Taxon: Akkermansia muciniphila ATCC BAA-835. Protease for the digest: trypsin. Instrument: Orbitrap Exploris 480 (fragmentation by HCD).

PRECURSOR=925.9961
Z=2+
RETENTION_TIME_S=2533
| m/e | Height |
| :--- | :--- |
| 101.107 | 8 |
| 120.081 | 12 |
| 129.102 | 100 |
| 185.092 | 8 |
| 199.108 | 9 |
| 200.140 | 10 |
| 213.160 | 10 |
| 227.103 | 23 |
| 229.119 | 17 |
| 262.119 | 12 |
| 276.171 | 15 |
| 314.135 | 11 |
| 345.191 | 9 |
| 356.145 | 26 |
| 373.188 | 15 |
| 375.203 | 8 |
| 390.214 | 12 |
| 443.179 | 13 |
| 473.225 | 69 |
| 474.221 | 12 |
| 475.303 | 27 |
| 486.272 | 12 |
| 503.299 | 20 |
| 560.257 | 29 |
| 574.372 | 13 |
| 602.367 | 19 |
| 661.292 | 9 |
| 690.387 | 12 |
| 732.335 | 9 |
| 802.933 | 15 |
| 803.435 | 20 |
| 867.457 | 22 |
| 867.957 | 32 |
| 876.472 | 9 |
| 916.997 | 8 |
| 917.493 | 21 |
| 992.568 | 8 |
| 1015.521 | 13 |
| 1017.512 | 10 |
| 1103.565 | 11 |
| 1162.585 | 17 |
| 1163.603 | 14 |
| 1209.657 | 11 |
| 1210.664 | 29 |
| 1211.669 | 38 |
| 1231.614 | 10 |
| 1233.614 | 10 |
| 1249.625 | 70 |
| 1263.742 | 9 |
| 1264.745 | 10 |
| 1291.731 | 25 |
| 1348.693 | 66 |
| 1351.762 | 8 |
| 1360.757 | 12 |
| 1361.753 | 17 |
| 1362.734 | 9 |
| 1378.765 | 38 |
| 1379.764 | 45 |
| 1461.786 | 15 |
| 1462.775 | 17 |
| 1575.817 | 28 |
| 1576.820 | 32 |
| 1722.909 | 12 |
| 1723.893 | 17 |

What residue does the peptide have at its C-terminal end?
V = valine.

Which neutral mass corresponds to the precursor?
1849.978 Da, the result of (m/z minus 1.00728) times 2.

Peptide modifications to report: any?
Modifications to report: none.

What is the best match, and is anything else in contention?
KFNIVSFRWLSPEEV
Reliability: confident, 99%

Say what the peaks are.
473.225 y4; 560.257 y5; 1015.521 y8; 1162.585 y9; 1249.625 y10; 1348.693 y11; 1461.786 y12; 1575.817 y13; 276.171 b2; 390.214 b3; 503.299 b4; 602.367 b5; 992.568 b8; 1291.731 b10; 1378.765 b11; 802.933 b13²⁺; 867.457 b14²⁺; 229.119 y2-H2O; 1231.614 y10-H2O; 373.188 b3-NH3; 486.272 b4-NH3; 1360.757 b11-H2O; 101.107 a1; 475.303 a4; 574.372 a5; 1263.742 a10; 916.997 p-H2O²⁺; 185.092 internal SP; 199.108 internal PE-CO; 213.160 internal IV; 227.103 internal PE; 262.119 internal FN; 314.135 internal SPE; 356.145 internal PEE; 375.203 internal FNI; 443.179 internal SPEE; 120.081 F immonium; 803.435 b13²⁺ M+1; 867.957 b14²⁺ M+1; 1264.745 a10 M+1; 1361.753 b11-H2O M+1; 1379.764 b11 M+1; 1576.820 y13 M+1

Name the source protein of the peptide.
Verru_Chthon cassette protein A (Amuc_0172, B2ULX2), residues 1285 to 1299 (not unique: other genes encoding it, 1).

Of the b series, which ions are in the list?
b2, b3, b4, b5, b8, b10, b11, b13 and b14.

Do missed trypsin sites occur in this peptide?
2 left uncut: after K1 and R8.

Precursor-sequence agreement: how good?
Theoretical m/z 925.9936; mass error +2.7 ppm.